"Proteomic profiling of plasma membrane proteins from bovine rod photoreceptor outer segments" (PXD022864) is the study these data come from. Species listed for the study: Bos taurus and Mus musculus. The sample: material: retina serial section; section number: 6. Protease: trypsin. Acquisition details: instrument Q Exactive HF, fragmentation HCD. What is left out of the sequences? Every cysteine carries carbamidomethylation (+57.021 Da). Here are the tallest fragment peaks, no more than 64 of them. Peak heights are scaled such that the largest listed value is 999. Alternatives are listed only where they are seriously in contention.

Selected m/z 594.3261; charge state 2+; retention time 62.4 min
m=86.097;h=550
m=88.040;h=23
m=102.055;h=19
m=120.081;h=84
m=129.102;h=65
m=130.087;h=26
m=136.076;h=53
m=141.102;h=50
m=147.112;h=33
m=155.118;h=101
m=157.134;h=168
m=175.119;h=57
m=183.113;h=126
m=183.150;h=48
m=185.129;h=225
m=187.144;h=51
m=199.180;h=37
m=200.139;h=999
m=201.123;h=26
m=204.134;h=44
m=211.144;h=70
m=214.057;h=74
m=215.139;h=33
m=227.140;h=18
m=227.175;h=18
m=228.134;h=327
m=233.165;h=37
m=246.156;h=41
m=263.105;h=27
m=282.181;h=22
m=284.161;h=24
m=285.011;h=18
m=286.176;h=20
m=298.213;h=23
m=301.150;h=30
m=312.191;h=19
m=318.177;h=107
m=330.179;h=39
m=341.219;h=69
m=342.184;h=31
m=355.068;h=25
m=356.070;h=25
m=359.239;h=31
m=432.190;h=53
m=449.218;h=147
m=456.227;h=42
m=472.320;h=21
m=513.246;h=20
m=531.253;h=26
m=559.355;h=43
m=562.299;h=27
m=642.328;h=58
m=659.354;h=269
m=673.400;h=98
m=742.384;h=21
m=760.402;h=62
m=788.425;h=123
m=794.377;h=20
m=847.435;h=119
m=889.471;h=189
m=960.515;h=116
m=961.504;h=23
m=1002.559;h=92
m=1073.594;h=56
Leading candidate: NILSTPIMNGK - confident, 99%
Modifications: none
Molecular formula: C51H90N14O16S
Theoretical neutral mass: 1186.6380 Da
Error: -0.3 ppm
Explained intensity: 66%
Cleavages seen: 10 of 10
Protein: Rod cGMP-specific 3',5'-cyclic phosphodiesterase subunit beta (Pde6b, P23440)
Neutral mass: 1186.638 Da
Peak identities:
m=86.097;h=550 L/I immonium
m=88.040;h=23 ?
m=102.055;h=19 ?
m=120.081;h=84 ?
m=129.102;h=65 y1-H2O
m=130.087;h=26 y1-NH3
m=136.076;h=53 ?
m=141.102;h=50 ?
m=147.112;h=33 y1
m=155.118;h=101 ?
m=157.134;h=168 ?
m=175.119;h=57 ?
m=183.113;h=126 int(LS-H2O)
m=183.150;h=48 int(PI-CO)
m=185.129;h=225 ?
m=187.144;h=51 ?
m=199.180;h=37 int(IL-CO)
m=200.139;h=999 a2
m=201.123;h=26 int(LS)
m=204.134;h=44 y2
m=211.144;h=70 int(PI)
m=214.057;h=74 ?
m=215.139;h=33 ?
m=227.140;h=18 ?
m=227.175;h=18 int(IL)
m=228.134;h=327 b2
m=233.165;h=37 ?
m=246.156;h=41 ?
m=263.105;h=27 ?
m=282.181;h=22 ?
m=284.161;h=24 ?
m=285.011;h=18 ?
m=286.176;h=20 ?
m=298.213;h=23 ?
m=301.150;h=30 y3-NH3
m=312.191;h=19 int(TPI)
m=318.177;h=107 y3
m=330.179;h=39 y6 2+
m=341.219;h=69 b3
m=342.184;h=31 int(PIM)
m=355.068;h=25 ?
m=356.070;h=25 ?
m=359.239;h=31 ?
m=432.190;h=53 y4-NH3
m=449.218;h=147 y4
m=456.227;h=42 int(PIMN)
m=472.320;h=21 ?
m=513.246;h=20 int(PIMNG)
m=531.253;h=26 ?
m=559.355;h=43 ?
m=562.299;h=27 y5
m=642.328;h=58 y6-NH3
m=659.354;h=269 y6
m=673.400;h=98 ?
m=742.384;h=21 y7-H2O
m=760.402;h=62 y7
m=788.425;h=123 ?
m=794.377;h=20 ?
m=847.435;h=119 y8
m=889.471;h=189 ?
m=960.515;h=116 y9
m=961.504;h=23 ?
m=1002.559;h=92 ?
m=1073.594;h=56 y10
Probable co-eluting peptide: IALTDNSLIAR (2+, m/z 593.84): y1 175.119, b2 185.129, y2 246.156, b3 298.213, y3 359.239, y4 472.320, y5 559.355, y6 673.400, y7 788.425, y8 889.471, y9 1002.559